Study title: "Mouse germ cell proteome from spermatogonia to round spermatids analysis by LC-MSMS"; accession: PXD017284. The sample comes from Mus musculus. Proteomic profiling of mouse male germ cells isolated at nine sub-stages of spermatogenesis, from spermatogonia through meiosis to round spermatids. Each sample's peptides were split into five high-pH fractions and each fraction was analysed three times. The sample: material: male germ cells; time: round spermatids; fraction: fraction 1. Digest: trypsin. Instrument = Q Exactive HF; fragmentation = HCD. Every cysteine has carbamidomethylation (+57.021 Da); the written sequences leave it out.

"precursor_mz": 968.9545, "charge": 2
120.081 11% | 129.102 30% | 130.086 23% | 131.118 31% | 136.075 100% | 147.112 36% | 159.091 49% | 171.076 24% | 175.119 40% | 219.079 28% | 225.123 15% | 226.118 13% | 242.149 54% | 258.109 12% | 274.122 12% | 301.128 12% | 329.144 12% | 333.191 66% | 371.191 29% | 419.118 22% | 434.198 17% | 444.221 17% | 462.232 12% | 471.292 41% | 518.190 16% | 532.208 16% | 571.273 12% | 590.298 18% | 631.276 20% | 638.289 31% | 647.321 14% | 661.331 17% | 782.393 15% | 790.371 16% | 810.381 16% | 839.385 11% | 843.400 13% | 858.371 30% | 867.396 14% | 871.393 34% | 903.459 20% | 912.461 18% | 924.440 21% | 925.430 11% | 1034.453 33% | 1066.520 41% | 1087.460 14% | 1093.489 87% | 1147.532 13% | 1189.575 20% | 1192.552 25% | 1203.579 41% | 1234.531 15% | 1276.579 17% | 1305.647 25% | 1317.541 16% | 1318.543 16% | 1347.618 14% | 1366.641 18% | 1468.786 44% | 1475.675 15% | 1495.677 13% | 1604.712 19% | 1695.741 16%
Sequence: LQEAEYHYLEAQEWK [99%]
PTMs: none | Molecular formula: C89H125N21O28 | Calculated monoisotopic mass: 1935.9003 Da | Error: -3.0 ppm | Observed mass: 1935.894 Da | Stretches of unproven order: L1-Q2
Annotation:
y1-H2O: 129.10
y1-NH3: 130.09
immonium Y: 136.08
y1: 147.11
immonium W: 159.09
b2-NH3: 225.12
b2: 242.15
internal QE: 258.11
internal YH: 301.13
internal QEA: 329.14
y2: 333.19
b3: 371.19
y3-H2O: 444.22
y3: 462.23
b5: 571.27
y4: 590.30
y5: 661.33
y6: 790.37
y13-H2O^2+: 839.39
a7: 843.40
b7: 871.39
y7: 903.46
b8: 1034.45
y8: 1066.52
b9: 1147.53
y9: 1203.58
b10: 1276.58
b11: 1347.62
y10: 1366.64
b12: 1475.68
y11: 1495.68
b13: 1604.71
y13: 1695.74